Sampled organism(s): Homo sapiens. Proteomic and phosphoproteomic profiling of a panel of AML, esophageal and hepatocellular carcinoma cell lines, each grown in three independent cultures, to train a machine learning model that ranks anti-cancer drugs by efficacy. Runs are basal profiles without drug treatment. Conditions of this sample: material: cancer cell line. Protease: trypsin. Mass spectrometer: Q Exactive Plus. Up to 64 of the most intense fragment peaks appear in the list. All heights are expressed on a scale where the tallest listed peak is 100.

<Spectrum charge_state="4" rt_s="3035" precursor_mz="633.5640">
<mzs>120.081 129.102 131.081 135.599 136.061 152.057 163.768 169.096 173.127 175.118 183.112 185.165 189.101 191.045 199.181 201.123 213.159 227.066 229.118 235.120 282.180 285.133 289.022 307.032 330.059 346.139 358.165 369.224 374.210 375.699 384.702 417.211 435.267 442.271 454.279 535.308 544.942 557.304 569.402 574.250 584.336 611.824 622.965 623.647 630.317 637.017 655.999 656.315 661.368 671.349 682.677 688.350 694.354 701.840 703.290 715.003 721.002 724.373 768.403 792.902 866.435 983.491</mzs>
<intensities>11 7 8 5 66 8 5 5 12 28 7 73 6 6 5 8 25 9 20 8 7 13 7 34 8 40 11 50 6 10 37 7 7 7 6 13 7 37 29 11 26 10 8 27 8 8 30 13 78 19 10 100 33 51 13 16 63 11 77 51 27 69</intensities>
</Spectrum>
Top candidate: unidentified
Observed mass: 2530.227 Da